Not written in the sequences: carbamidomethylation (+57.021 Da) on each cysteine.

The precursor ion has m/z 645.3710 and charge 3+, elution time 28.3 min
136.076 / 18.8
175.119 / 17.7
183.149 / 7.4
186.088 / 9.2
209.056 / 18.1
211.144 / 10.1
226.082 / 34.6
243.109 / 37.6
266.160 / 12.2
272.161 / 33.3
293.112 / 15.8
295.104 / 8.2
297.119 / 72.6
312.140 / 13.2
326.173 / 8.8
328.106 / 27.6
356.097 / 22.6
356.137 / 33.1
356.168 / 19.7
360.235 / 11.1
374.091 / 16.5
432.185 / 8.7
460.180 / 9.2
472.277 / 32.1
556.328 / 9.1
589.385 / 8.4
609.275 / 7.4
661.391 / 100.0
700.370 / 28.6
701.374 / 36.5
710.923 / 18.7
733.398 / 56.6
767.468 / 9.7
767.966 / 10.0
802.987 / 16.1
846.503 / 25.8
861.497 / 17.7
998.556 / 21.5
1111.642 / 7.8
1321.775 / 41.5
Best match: NQSALVPILHKPFEGKR
Probability correct: 99%
Mods: none; Molecular formula: C88H144N26O23; Calculated monoisotopic mass: 1933.0898 Da; Error: +0.7 ppm; Explained intensity: 55%; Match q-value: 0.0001; Species: Myxococcus xanthus
Peak assignments: 175.119 = y1 | 183.149 = PI-CO internal | 211.144 = PI internal | 226.082 = b2-NH3 | 243.109 = b2 | 266.160 = HK internal | 272.161 = SAL internal | 360.235 = y3 | 556.328 = y9++ | 589.385 = PILHK internal | 661.391 = y11++ | 710.923 = y12++ | 733.398 = y6 | 767.468 = y13++ | 767.966 = y13++ isotope | 802.987 = y14++ | 846.503 = y15++ | 861.497 = y7 | 998.556 = y8 | 1111.642 = y9 | 1321.775 = y11

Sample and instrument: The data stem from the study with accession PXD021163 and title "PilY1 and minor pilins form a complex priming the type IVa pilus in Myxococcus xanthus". Organism: Myxococcus xanthus DK 1622. Protease for the digest: trypsin. The experiment used Q Exactive as its mass spectrometer.